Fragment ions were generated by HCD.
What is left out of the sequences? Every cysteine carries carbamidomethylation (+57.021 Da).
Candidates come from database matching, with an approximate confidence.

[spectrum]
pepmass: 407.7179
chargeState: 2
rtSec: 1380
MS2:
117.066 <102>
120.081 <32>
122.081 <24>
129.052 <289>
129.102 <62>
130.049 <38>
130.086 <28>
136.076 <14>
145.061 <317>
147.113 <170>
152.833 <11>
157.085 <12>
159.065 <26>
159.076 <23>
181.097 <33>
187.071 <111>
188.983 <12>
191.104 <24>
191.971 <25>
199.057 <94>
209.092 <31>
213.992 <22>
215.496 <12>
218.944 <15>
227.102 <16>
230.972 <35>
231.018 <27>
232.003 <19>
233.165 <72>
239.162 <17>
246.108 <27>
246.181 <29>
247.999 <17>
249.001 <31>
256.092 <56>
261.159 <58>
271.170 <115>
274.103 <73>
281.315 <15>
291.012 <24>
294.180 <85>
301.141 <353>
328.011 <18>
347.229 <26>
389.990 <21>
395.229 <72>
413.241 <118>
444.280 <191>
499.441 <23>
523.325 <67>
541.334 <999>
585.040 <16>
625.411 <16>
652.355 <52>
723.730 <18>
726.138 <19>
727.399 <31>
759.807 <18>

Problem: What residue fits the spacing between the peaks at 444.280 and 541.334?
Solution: The residue mass of proline (P) is 97.053, which matches the gap of 97.054.

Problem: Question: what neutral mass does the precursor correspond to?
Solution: Take the m/z, subtract 1.00728, multiply what remains by 2, and you get 813.421 Da.

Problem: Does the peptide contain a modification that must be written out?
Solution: Modifications to report: none.

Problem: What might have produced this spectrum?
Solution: SGEPPTVK
Probability correct: 99%

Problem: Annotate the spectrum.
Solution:
  117.066 a2
  129.102 y1-18
  130.086 y1-17
  145.061 b2
  147.113 y1
  159.076 int. GE-28
  187.071 int. GE
  209.092 int. EP-18
  227.102 int. EP
  246.108 a3
  246.181 y2
  256.092 b3-18
  271.170 y5^2+
  274.103 b3
  347.229 y3
  395.229 int. PPTV
  444.280 y4
  523.325 y5-18
  541.334 y5
  727.399 y7

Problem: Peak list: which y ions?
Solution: y1, y2, y3, y4, y5 and y7.